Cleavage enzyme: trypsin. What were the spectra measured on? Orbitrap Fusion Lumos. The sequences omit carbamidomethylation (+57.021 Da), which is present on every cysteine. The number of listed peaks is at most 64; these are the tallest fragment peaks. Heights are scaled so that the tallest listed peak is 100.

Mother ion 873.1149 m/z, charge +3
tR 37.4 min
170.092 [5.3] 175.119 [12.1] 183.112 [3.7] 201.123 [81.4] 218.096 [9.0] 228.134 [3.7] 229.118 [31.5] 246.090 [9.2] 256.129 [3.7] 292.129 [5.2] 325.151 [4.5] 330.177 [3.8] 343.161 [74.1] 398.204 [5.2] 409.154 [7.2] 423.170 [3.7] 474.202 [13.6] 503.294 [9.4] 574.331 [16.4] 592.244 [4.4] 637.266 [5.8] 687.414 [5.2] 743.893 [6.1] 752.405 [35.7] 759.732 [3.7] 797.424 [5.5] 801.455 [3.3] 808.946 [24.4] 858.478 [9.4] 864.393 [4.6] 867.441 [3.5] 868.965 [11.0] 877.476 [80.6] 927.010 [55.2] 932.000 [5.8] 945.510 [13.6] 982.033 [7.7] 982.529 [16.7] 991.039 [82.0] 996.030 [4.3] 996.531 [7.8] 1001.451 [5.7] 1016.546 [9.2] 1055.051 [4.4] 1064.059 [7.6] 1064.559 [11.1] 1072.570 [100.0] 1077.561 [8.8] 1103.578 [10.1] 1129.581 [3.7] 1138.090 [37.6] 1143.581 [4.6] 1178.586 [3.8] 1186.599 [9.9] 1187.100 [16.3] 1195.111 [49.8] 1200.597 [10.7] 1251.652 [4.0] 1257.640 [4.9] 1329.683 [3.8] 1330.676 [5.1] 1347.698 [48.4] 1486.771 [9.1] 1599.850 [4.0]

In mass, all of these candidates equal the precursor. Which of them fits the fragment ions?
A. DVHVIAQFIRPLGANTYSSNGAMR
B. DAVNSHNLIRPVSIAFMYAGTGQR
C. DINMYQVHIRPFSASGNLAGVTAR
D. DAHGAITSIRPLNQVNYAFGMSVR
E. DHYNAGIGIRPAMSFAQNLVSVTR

C, namely DINMYQVHIRPFSASGNLAGVTAR. Compare the matched b and y ions: 2 for A, 3 for B, 26 for C, 3 for D and 2 for E.

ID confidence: 99%
Fragment annotation: 175.119 y1, 201.123 a2, 218.096 int. NM-CO, 228.134 int. IN, 229.118 b2, 246.090 int. NM, 292.129 int. YQ, 325.151 b3-H2O, 330.177 y3-NH3, 343.161 b3, 409.154 int. NMY, 423.170 int. MYQ, 474.202 b4, 503.294 y5, 574.331 y6, 637.266 b5, 687.414 y7, 743.893 y15-NH3^2, 752.405 y15^2, 801.455 y8, 808.946 y16^2, 858.478 y9, 864.393 b7, 867.441 p-NH3^3, 868.965 y17-NH3^2, 877.476 y17^2, 927.010 y18^2, 945.510 y10, 982.033 y19-H2O^2, 982.529 y19-NH3^2, 991.039 y19^2, 1001.451 b8, 1016.546 y11, 1064.059 y20-NH3^2, 1064.559 y20-NH3^2 13C, 1072.570 y20^2, 1103.578 y12, 1129.581 y21-NH3^2, 1138.090 y21^2, 1186.599 b22^2, 1187.100 b22^2 13C, 1195.111 y22^2, 1251.652 y23^2, 1329.683 y14-H2O, 1330.676 y14-NH3, 1347.698 y14, 1486.771 y15-NH3, 1599.850 y16-NH3